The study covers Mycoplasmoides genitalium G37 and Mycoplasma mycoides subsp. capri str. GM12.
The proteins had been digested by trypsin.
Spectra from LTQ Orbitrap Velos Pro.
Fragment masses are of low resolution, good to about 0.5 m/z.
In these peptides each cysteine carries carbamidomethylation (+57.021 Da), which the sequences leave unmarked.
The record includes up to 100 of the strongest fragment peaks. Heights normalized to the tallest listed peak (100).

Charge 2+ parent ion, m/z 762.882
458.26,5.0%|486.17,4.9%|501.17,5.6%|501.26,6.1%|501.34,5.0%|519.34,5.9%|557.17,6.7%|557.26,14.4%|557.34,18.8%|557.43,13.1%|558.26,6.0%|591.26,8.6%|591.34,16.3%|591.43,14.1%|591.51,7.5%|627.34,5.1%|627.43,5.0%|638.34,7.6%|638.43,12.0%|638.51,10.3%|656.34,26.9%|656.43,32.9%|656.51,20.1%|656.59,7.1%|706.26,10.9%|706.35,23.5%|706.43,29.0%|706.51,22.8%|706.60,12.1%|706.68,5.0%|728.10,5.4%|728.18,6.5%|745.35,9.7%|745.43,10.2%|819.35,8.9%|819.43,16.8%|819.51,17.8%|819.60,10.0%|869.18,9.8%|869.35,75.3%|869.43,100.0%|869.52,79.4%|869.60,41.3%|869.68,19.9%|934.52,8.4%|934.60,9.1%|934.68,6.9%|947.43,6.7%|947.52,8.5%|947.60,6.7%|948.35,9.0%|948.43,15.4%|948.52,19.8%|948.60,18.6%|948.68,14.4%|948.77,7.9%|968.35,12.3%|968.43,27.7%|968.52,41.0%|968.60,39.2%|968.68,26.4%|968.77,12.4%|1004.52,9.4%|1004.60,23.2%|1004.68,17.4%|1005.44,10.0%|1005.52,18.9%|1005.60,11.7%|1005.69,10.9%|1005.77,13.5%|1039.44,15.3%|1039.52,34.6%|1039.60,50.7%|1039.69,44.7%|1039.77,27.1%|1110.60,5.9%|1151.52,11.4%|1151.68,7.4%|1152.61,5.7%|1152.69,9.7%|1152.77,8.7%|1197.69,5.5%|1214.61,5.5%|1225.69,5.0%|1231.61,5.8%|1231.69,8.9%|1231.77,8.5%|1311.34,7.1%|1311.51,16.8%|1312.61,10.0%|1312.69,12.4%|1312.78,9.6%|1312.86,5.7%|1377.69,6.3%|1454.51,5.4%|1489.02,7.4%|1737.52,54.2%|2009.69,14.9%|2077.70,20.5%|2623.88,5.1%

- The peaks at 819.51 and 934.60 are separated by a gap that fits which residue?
  Observed 115.09, residue mass 115.03, matched to aspartate (D).

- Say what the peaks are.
  591.34 -> y5, 706.43 -> y6, 869.43 -> y7, 968.52 -> y8, 1039.60 -> y9, 1110.60 -> y10, 1197.69 -> y11, 1312.78 -> y12, 486.17 -> b5, 557.34 -> b6, 656.43 -> b7, 819.51 -> b8, 934.60 -> b9, 1231.69 -> b12, 638.43 -> b7-H2O, 1214.61 -> b12-NH3, 458.26 -> a5

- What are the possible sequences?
  LVDSAAVYDPAEFK 99%

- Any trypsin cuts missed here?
  Zero missed sites.

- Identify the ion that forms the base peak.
  It is y7 at m/z 869.43: the last 7 residues (YDPAEFK), charge 1+.

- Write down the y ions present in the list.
  y5, y6, y7, y8, y9, y10, y11 and y12.